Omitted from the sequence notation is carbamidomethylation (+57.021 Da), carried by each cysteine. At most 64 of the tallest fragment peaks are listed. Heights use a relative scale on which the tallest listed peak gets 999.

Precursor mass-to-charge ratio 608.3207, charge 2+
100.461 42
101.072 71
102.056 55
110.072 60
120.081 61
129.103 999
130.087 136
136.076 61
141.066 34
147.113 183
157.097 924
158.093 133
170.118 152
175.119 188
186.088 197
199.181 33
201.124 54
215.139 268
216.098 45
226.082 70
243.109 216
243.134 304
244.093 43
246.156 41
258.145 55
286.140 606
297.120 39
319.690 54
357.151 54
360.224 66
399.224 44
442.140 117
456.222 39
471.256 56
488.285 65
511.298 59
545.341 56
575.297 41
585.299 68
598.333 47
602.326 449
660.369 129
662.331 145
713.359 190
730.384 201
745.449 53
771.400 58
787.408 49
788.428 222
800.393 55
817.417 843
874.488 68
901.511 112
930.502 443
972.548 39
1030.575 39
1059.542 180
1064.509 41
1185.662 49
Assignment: (carb)-LELSQNQNVK
Reliability: fairly confident, 90%
Other candidates: none
Theoretical neutral mass: 1214.6255 Da
Mass error: +1.1 ppm
Intensity explained: 72%
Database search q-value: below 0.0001
Protein match: Transferrin receptor protein 1 (Tfrc, Q62351)
Observed mass: 1214.627 Da
Fragment annotation:
  101.07 imm(Q)
  102.06 imm(E)
  129.10 a(1)
  130.09 y(1)-NH3
  147.11 y(1)
  157.10 b(1)
  201.12 int. LS
  215.14 int. EL-CO
  216.10 int. SQ
  243.11 int. QN
  243.13 int. EL
  258.15 a(2)
  286.14 b(2)
  357.15 int. NQN
  360.22 y(3)
  399.22 b(3)
  456.22 int. NQNV
  471.26 y(4)-NH3
  488.29 y(4)
  585.30 y(5)-NH3
  602.33 y(5)
  713.36 y(6)-NH3
  730.38 y(6)
  800.39 y(7)-NH3
  817.42 y(7)
  930.50 y(8)
  1059.54 y(9)

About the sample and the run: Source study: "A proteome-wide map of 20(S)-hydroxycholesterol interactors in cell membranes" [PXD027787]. The sample analysed here came from Mus musculus. The sample: strain: NIH3T3; material: cell lysate; extract: biotinylated 20(S)-hydroxycholesterol probe pulldown. The proteins had been digested by trypsin. Fragmentation was carried out by HCD.